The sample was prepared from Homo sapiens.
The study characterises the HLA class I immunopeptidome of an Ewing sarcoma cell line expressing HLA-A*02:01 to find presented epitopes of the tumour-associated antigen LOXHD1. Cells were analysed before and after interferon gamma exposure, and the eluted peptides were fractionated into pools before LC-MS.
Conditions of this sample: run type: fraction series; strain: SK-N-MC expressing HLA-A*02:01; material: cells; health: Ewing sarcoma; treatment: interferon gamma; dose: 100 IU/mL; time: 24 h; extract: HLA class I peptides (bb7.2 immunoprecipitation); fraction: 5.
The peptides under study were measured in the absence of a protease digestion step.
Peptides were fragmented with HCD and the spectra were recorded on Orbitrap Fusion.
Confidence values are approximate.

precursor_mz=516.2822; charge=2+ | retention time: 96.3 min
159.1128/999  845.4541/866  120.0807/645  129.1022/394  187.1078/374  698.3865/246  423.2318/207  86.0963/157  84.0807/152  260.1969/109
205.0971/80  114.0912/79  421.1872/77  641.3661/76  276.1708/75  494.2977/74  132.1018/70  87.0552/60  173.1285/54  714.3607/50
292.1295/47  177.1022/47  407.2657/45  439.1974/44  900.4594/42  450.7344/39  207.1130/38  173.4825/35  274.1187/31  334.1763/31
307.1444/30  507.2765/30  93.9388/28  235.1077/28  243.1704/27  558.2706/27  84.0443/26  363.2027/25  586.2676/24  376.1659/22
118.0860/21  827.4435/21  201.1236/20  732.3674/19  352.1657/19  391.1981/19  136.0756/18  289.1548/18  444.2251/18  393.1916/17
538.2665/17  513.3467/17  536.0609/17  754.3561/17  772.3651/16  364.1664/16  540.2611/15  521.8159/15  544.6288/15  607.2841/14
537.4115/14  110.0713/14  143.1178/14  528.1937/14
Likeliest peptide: SVFGFSFKL
Probability: 99%
Other possibilities: -
Molecular formula: C52H74N10O12 | Calculated monoisotopic mass: 1030.5488 Da | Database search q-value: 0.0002 | Taxon: Homo sapiens | Order not fixed by the main ion series: S1-V2
Identified fragments:
159.1128/999(a2)  845.4541/866(y7)  120.0807/645(immonium F)  129.1022/394(n/a)  187.1078/374(b2)  698.3865/246(y6)  423.2318/207(y7++)  86.0963/157(immonium L/I)  84.0807/152(immonium K-NH3)  260.1969/109(y2)
205.0971/80(internal FG)  114.0912/79(y1-H2O)  421.1872/77(n/a)  641.3661/76(y5)  276.1708/75(internal FK)  494.2977/74(y4)  132.1018/70(y1)  87.0552/60(n/a)  173.1285/54(n/a)  714.3607/50(n/a)
292.1295/47(internal GFS)  177.1022/47(internal FG-CO)  407.2657/45(y3)  439.1974/44(internal FGFS)  900.4594/42(b8)  450.7344/39(b8++)  207.1130/38(internal FS-CO)  173.4825/35(n/a)  274.1187/31(internal GFS-H2O)  334.1763/31(b3)
307.1444/30(n/a)  507.2765/30(precursor-H2O++)  93.9388/28(n/a)  235.1077/28(internal FS)  243.1704/27(y2-NH3)  558.2706/27(n/a)  84.0443/26(n/a)  363.2027/25(a4)  586.2676/24(n/a)  376.1659/22(n/a)
118.0860/21(n/a)  827.4435/21(y7-H2O)  201.1236/20(n/a)  732.3674/19(n/a)  352.1657/19(internal FGF)  391.1981/19(b4)  136.0756/18(n/a)  289.1548/18(n/a)  444.2251/18(n/a)  393.1916/17(n/a)
538.2665/17(b5)  513.3467/17(n/a)  536.0609/17(n/a)  754.3561/17(b7-H2O)  772.3651/16(b7)  364.1664/16(n/a)  540.2611/15(n/a)  521.8159/15(n/a)  544.6288/15(n/a)  607.2841/14(b6-H2O)
537.4115/14(n/a)  110.0713/14(n/a)  143.1178/14(n/a)  528.1937/14(n/a)